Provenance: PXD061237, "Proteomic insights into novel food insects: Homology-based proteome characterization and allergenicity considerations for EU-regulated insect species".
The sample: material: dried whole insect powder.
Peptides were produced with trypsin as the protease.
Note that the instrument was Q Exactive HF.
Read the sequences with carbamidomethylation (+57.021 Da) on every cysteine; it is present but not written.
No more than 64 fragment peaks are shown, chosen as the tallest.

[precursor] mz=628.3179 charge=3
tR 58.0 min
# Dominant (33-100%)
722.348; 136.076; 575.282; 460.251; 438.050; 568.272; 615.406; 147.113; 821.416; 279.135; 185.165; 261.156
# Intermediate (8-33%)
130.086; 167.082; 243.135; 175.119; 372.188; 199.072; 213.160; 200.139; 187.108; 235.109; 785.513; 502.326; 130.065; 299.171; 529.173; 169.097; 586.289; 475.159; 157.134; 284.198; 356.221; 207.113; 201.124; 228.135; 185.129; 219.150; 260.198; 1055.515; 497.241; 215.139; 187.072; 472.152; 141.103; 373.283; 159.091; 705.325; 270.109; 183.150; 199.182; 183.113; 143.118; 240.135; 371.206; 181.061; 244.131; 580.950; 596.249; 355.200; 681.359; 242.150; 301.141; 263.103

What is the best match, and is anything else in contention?
ESALNALESFVFDAQNK
How sure: 0.99
Also possible: nothing close

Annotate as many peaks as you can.
y1-NH3+: 130.09
y1+: 147.11
b2-H2O+: 199.07
y2-NH3+: 244.13
y2+: 261.16
b3-H2O+: 270.11
y5-H2O++: 279.14
internal ALN: 299.17
y3-H2O+: 371.21
y3-NH3+: 372.19
y4+: 460.25
b5-H2O+: 497.24
b6-H2O+: 568.27
y5+: 575.28
b6+: 586.29
b7-H2O+: 681.36
y6-NH3+: 705.33
y6+: 722.35
y7+: 821.42
y9+: 1055.52

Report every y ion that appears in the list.
y1, y2, y4, y5, y6, y7 and y9.

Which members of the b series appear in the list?
b6.

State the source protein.
Hypoxia up-regulated protein 1 (A0A1V0QBC5, Locusta migratoria), residues 840 to 856.